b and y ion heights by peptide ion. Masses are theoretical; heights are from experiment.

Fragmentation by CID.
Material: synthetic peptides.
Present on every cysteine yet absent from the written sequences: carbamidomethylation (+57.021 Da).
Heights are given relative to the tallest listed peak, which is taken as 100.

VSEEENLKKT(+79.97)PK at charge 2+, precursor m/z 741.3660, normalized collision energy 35
- 244.1656 55 <y2>
- 397.7304 2 <y6++>
- 425.1796 31 <y3>
- 445.1929 5 <b4>
- 454.7519 1 <y7++>
- 465.2324 4 <b8++>
- 519.2732 12 <y8++>
- 529.2798 2 <b9++>
- 553.2745 23 <y4>
- 583.7945 30 <y9++>
- 619.7869 10 <b10++>
- 648.3158 100 <y10++>
- 681.3695 18 <y5>
- 688.2784 32 <b6>
- 794.4536 5 <y6>
- 801.3625 19 <b7>
- 908.4965 22 <y7>
- 929.4575 17 <b8>
- 1037.5391 9 <y8>
- 1057.5524 72 <b9>
- 1166.5817 3 <y9>
- 1238.5664 18 <b10>
- 1295.6243 5 <y10>

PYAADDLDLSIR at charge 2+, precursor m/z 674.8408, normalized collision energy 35
- 261.1234 27 <b2>
- 288.2030 4 <y2>
- 332.1605 25 <b3>
- 375.2350 22 <y3>
- 403.1976 12 <b4>
- 416.2322 4 <y7++>
- 473.7456 3 <y8++>
- 488.3191 40 <y4>
- 509.2642 6 <y9++>
- 518.2245 29 <b5>
- 544.7828 6 <y10++>
- 603.3461 31 <y5>
- 626.3144 28 <y11++>
- 633.2515 23 <b6>
- 716.4301 27 <y6>
- 746.3356 4 <b7>
- 831.4570 38 <y7>
- 861.3625 26 <b8>
- 946.4840 53 <y8>
- 974.4465 5 <b9>
- 1017.5211 62 <y9>
- 1061.4786 2 <b10>
- 1088.5582 100 <y10>
- 1251.6216 12 <y11>

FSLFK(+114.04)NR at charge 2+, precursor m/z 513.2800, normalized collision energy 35
- 175.1190 4 <y1>
- 235.1077 19 <b2>
- 289.1619 26 <y2>
- 339.6877 12 <y4++>
- 348.1918 10 <b3>
- 396.2298 93 <y5++>
- 439.7458 24 <y6++>
- 495.2602 14 <b4>
- 531.2997 73 <y3>
- 678.3682 100 <y4>
- 737.3981 16 <b5>
- 791.4523 49 <y5>
- 851.4410 3 <b6>
- 878.4843 12 <y6>

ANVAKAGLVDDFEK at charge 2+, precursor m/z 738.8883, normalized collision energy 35
- 276.1554 2 <y2>
- 285.1557 23 <b3>
- 356.1928 13 <b4>
- 412.7531 2 <b9++>
- 423.2238 1 <y3>
- 470.2665 2 <b10++>
- 484.2878 8 <b5>
- 497.2480 1 <y9++>
- 527.7800 1 <b11++>
- 538.2507 3 <y4>
- 561.2955 16 <y10++>
- 596.8140 63 <y11++>
- 612.3464 1 <b7>
- 646.3483 53 <y12++>
- 653.2777 1 <y5>
- 665.8355 51 <b13++>
- 703.3698 12 <y13++>
- 725.4304 1 <b8>
- 752.3461 1 <y6>
- 865.4302 1 <y7>
- 922.4517 2 <y8>
- 993.4888 39 <y9>
- 1121.5837 100 <y10>
- 1192.6208 72 <y11>
- 1201.6212 2 <b12>
- 1291.6892 9 <y12>
- 1330.6637 9 <b13>

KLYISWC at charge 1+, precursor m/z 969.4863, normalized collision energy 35
- 365.1278 12 <y2>
- 405.2496 8 <b3>
- 452.1598 7 <y3>
- 518.3337 44 <b4>
- 565.2439 9 <y4>
- 605.3657 27 <b5>
- 728.3073 12 <y5>
- 791.4450 100 <b6>
- 841.3913 9 <y6>

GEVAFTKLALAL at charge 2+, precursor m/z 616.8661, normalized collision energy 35
- 187.0713 2 <b2>
- 203.1390 15 <y2>
- 286.1397 12 <b3>
- 316.2231 13 <y3>
- 357.1768 14 <b4>
- 387.2602 6 <y4>
- 438.7813 1 <y8++>
- 459.2582 7 <b9++>
- 474.2999 1 <y9++>
- 500.3443 7 <y5>
- 504.2453 20 <b5>
- 515.8002 33 <b10++>
- 523.8340 16 <y10++>
- 551.3188 100 <b11++>
- 588.3553 11 <y11++>
- 605.2930 9 <b6>
- 628.4392 14 <y6>
- 729.4869 32 <y7>
- 733.3879 7 <b7>
- 846.4720 11 <b8>
- 876.5553 38 <y8>
- 917.5091 45 <b9>
- 947.5924 23 <y9>
- 1030.5931 66 <b10>
- 1046.6609 3 <y10>
- 1101.6302 15 <b11>